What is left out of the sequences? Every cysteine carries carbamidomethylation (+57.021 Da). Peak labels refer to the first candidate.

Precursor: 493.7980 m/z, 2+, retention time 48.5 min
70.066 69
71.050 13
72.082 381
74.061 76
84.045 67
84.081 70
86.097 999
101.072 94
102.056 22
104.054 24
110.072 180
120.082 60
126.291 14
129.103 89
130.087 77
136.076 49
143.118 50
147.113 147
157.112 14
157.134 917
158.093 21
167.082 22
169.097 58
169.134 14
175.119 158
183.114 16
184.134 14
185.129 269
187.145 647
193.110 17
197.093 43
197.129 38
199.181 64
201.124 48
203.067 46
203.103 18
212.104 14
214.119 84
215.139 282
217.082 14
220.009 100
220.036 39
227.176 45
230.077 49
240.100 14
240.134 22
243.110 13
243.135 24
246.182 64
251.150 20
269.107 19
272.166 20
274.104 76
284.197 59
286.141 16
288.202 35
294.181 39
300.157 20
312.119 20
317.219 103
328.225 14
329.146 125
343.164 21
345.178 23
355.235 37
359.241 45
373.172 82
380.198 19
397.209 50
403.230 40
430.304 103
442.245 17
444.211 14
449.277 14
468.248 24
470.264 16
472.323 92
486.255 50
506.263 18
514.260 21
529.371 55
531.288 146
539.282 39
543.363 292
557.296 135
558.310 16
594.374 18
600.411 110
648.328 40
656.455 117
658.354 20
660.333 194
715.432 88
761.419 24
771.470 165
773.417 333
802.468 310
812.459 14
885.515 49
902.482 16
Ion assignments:
m/z 72.082: V immonium
m/z 84.081: K-NH3 immonium
m/z 86.097: L/I immonium
m/z 129.103: y_1-H2O+
m/z 130.087: y_1-NH3+
m/z 147.113: y_1+
m/z 157.134: a_2+
m/z 183.114: internal-LS-H2O
m/z 185.129: b_2+
m/z 201.124: internal-LS
m/z 203.067: internal-SD
m/z 246.182: y_2+
m/z 272.166: b_3+
m/z 274.104: internal-SDA
m/z 284.197: internal-AVL
m/z 286.141: internal-DAV
m/z 317.219: y_3+
m/z 355.235: internal-AVLA
m/z 373.172: internal-SDAV
m/z 430.304: y_4+
m/z 449.277: y_9-H2O++
m/z 529.371: y_5+
m/z 539.282: b_6-H2O+
m/z 557.296: b_6+
m/z 600.411: y_6+
m/z 715.432: y_7+
m/z 802.468: y_8+
Best hit: ALSDAVLAVK [0.99]
Precursor mass error: +0.7 ppm | Explained intensity: 48% | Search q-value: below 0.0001 | Organism: Drosophila melanogaster | Measured neutral mass: 985.581 Da
Probable co-eluting peptide: VNDIALAIR, charge 2, m/z 492.80; its peaks: y_1+ 175.119, b_2+ 214.119, y_2+ 288.202, b_3+ 329.146, y_3+ 359.241, y_4+ 472.323, y_5+ 543.363, y_7+ 771.470, y_8+ 885.515

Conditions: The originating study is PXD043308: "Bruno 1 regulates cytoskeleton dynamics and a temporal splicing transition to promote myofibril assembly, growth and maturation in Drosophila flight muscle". Sample: Drosophila melanogaster. Sample conditions: material: flight muscle. For digestion, trypsin was used. The measurements used Q Exactive HF as the mass spectrometer and HCD for fragmentation.